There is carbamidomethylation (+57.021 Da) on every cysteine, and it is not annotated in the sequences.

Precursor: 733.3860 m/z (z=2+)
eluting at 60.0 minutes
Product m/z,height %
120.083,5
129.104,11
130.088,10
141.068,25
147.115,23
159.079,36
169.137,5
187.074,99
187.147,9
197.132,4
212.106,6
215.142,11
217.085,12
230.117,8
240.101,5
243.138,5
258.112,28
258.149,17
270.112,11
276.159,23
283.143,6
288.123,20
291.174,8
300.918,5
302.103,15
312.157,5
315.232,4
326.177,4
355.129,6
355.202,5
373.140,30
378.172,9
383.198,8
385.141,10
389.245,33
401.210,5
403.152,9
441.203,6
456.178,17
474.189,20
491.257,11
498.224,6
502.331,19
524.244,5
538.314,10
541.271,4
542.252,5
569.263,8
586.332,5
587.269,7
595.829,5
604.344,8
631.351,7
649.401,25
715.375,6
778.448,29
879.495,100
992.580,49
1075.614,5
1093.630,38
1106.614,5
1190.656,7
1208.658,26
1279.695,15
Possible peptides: {"ADADTLTEFLLEK": "confident, 99%"}
PTMs: none
Monoisotopic mass: 1464.7348 Da
Matched intensity: 85%
Bond coverage: 11 of 12
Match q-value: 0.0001
Protein match: DEAD-box ATP-dependent RNA helicase CshB (cshB, A0A1D2K914)
Observed mass: 1464.757 Da
Peak assignments: 120.083: Imm-F, 129.104: y1-H2O, 130.088: y1-NH3, 147.115: y1, 159.079: a2, 187.074: b2, 187.147: int TL-CO, 197.132: int TL-H2O, 215.142: int TL, 217.085: int DT, 230.117: a3, 240.101: b3-H2O, 243.138: int LE, 258.112: b3, 258.149: y2-H2O, 270.112: int ADT-H2O, 276.159: y2, 288.123: int ADT, 302.103: int DAD, 355.129: b4-H2O, 373.140: b4, 378.172: int TEF, 389.245: y3, 401.210: int ADTL, 403.152: int DADT, 456.178: b5-H2O, 474.189: b5, 491.257: int LTEF, 502.331: y4, 538.314: y9-H2O++, 569.263: b6-H2O, 595.829: y10-H2O++, 631.351: y11-H2O++, 649.401: y5, 778.448: y6, 879.495: y7, 992.580: y8, 1075.614: y9-H2O, 1093.630: y9, 1190.656: y10-H2O, 1208.658: y10, 1279.695: y11

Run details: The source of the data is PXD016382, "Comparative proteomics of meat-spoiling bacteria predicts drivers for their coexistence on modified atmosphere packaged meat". Recorded for this sample: material: bacterial cells; medium: meat simulation medium; time: exponential growth phase. Enzymatic digestion was performed using trypsin. Instrument: Q Exactive HF-X; fragmentation: HCD.